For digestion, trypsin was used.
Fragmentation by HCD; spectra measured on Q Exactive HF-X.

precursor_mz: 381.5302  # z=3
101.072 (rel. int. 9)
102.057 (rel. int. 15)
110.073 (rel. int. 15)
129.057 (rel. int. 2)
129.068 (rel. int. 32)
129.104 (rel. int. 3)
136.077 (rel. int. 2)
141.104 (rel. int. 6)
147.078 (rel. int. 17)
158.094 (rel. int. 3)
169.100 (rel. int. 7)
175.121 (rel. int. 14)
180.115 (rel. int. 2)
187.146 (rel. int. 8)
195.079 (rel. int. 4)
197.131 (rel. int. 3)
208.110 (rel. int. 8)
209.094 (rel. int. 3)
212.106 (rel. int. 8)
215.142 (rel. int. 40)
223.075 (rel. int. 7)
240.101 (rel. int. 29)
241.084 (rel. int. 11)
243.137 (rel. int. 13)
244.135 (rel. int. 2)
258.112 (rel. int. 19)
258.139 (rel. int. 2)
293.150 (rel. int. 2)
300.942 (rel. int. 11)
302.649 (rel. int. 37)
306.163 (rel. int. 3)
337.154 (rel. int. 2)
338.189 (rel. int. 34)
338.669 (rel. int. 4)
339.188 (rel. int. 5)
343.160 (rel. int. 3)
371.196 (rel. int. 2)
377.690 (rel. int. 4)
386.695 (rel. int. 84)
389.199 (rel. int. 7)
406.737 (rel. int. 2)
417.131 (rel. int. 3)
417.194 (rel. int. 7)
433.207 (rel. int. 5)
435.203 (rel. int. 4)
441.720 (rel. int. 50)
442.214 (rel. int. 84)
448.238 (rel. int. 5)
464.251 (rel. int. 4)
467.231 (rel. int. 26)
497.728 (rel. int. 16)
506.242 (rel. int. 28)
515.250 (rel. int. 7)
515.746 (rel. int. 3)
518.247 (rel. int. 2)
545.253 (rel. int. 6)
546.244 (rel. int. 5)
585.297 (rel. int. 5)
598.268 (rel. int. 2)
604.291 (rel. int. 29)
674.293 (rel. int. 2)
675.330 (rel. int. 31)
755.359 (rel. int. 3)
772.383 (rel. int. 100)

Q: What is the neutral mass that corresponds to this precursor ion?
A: 1141.569 Da = 3 × (m/z − 1.00728).

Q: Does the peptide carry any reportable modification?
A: No.

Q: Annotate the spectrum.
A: 175.121 -> y1 +R, 338.189 -> y2 +Y, 467.231 -> y3 +E, 604.291 -> y4 +H, 302.649 -> y4++, 675.330 -> y5 +A, 772.383 -> y6 +P, 386.695 -> y6++, 515.250 -> y8++ +EQ, 243.137 -> b2 +IE, 371.196 -> b3 +Q, 158.094 -> y1-NH3, 755.359 -> y6-NH3, 377.690 -> y6-H2O++, 441.720 -> y7-H2O++, 442.214 -> y7-NH3++, 506.242 -> y8-H2O++, 215.142 -> a2, 141.104 -> PA-CO internal, 169.100 -> PA internal, 240.101 -> EQ-H2O internal, 258.112 -> EQ internal, 435.203 -> PAHE internal, 598.268 -> PAHEY internal, 101.072 -> Q immonium, 102.057 -> E immonium, 110.073 -> H immonium, 136.077 -> Y immonium

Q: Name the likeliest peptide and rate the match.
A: IEQPAHEYR
Conf.: very high, 99%
Competing matches: -

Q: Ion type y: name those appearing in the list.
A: y1, y2, y3, y4, y5, y6 and y8.

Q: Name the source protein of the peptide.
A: Bifunctional glycosyltransferase family 2 protein/CDP-glycerol:glycerophosphate glycerophosphotransferase (KIJ07_03210, A0ABS7V2Z5, Leuconostoc gelidum), residues 468 to 476.

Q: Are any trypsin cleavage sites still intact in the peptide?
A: Zero missed sites.

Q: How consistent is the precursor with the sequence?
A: That is an error of +15.0 ppm, since the calculated m/z is 381.5245.